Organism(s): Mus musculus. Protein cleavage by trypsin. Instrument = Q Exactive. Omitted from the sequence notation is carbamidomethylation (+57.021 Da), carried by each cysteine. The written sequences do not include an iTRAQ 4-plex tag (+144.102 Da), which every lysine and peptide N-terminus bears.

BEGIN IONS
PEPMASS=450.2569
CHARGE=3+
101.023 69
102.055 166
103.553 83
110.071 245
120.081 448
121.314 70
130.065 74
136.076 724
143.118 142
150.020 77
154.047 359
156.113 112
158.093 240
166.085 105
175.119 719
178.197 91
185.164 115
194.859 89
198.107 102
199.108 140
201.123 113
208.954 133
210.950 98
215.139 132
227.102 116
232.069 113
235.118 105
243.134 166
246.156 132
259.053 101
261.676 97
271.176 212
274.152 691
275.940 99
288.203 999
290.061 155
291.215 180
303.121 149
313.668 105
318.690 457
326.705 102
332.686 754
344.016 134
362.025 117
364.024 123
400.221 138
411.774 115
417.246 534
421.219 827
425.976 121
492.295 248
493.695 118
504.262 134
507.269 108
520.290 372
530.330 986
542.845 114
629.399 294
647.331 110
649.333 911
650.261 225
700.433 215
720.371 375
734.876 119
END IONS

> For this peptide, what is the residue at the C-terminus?
That is arginine (R).

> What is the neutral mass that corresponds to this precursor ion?
(m/z − 1.00728) × 3 = 1347.749 Da.

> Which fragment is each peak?
Imm-E 102.055, Imm-F 120.081, y1-NH3 158.093, y1 175.119, internal LE-CO 215.139, internal LE 243.134, a1 246.156, y2-NH3 271.176, b1 274.152, y2 288.203, y3-NH3 400.221, y3 417.246, b2 421.219, a3 492.295, b3 520.290, y4 530.330, y5 629.399, b4 649.333, y6 700.433, b5 720.371

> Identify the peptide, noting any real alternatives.
EFVEAVLELR
Reliability: firm
Also possible: none

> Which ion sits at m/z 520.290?
It is b3 at m/z 520.290: the first 3 residues (EFV), charge 1+.

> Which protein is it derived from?
Core histone macro-H2A.1 (Macroh2a1, Q9QZQ8), residues 237 to 246.

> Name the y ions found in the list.
y1, y2, y3, y4, y5 and y6.

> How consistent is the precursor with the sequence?
The calculated m/z comes out at 450.2579, for an error of -2.3 ppm.